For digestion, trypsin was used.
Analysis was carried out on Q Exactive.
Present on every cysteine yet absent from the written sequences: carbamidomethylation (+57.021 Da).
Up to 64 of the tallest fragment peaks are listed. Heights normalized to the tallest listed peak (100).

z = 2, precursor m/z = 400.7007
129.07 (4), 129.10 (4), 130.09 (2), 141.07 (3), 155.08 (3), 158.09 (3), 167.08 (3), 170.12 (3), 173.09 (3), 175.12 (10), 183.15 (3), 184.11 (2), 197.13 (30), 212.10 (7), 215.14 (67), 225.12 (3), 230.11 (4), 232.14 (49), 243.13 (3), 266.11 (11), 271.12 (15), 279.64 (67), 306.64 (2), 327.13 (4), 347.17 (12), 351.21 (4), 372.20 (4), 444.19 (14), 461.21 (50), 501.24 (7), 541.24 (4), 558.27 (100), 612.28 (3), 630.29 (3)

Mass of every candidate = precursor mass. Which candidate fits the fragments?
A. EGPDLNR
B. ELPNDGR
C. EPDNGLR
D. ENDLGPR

B fits best.

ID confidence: high, 99%
Interpreted peaks:
175.12: y1 +R
232.14: y2 +G
347.17: y3 +D
461.21: y4 +N
558.27: y5 +P
279.64: y5^2
243.13: b2 +EL
158.09: y1-17
444.19: y4-17
541.24: y5-17
271.12: y5-17^2
225.12: b2-18
215.14: a2
184.11: PN-28 internal
212.10: PN internal
327.13: PND internal